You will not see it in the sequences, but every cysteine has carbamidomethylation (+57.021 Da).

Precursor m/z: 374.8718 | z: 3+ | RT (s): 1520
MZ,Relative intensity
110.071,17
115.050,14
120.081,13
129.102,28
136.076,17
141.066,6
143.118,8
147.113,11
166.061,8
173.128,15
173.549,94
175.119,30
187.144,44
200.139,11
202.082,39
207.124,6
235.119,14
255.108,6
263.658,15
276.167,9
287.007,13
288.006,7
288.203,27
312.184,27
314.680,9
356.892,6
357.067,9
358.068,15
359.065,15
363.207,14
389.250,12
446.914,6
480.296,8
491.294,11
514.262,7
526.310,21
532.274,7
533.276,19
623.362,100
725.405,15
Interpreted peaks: Imm-H 110.071 | b2 115.050 | y1 175.119 | b4-H2O 255.108 | y4^2 263.658 | y2 276.167 | y5^2 312.184 | y3 389.250 | y4 526.310 | y5 623.362
Likeliest peptide: GGASNLPHLTR
Match confidence: 99%
PTMs: none
Error: -0.5 ppm
Bond coverage: 6 of 10
Protein: Phosphatidylinositol 3,4,5-trisphosphate 5-phosphatase 2 (Inppl1, Q6P549)
Observed mass: 1121.594 Da
Residues whose order the peaks leave open: A3-L6

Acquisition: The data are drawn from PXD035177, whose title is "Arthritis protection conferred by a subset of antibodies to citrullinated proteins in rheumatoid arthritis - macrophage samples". In terms of species, the sample is from Mus musculus. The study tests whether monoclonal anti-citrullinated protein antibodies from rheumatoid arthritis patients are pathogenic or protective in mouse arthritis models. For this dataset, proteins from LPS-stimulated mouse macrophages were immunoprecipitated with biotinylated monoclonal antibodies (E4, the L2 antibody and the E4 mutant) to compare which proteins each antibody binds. Sample details: material: macrophage protein extract; treatment: LPS stimulation overnight; dose: 500 ng/ml LPS; extract: immunoprecipitation with biotinylated monoclonal antibody. Digestion of the proteins employed trypsin. The peptide ions were fragmented by HCD; the mass spectrometer was Orbitrap Fusion Lumos.